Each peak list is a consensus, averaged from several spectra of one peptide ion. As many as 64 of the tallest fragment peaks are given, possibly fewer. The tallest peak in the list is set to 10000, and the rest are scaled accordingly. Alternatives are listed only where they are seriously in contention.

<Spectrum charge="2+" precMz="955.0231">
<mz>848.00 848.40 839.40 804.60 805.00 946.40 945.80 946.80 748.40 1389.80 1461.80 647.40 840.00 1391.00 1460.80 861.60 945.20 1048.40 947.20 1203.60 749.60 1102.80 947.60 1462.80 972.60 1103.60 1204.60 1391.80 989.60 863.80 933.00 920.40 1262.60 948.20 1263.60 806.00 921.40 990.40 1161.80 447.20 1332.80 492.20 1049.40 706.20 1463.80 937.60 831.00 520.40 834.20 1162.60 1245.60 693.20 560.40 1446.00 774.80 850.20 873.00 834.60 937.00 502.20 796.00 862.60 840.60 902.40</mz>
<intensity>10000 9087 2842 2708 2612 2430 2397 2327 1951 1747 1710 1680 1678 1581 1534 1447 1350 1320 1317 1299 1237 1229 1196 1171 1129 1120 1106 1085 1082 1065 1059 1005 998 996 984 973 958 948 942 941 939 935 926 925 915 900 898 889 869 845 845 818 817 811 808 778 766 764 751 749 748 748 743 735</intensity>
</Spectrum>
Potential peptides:
- TLPHAGETLQLTSIQTAK, secure, 99%
Mods: none
Molecular formula: C83H141N23O28
Calculated monoisotopic mass: 1908.0316 Da
Cleavages seen: 13 of 17
Residues the ladder does not order: T1-L2, P3-H4, T16-K18
Peak assignments: 447.20 y4 | 502.20 b5-18 | 520.40 b5 | 560.40 y5 | 647.40 y6 | 748.40 y7 | 749.60 y7 13C | 796.00 b15^2 | 848.00 y16^2 | 861.60 y8 | 862.60 y8 13C | 873.00 b17-18^2 | 902.40 b9-18 | 920.40 b9 | 989.60 y9 | 1102.80 y10 | 1203.60 y11 | 1204.60 y11 13C | 1245.60 b12-17 | 1262.60 b12 | 1263.60 b12 13C | 1332.80 y12 | 1389.80 y13 | 1391.00 y13 13C | 1460.80 y14 | 1461.80 y14 13C

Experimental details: The sample under study is from Danio rerio. Dissociation method: CID. Fragment masses are of low resolution, good to about 0.5 m/z.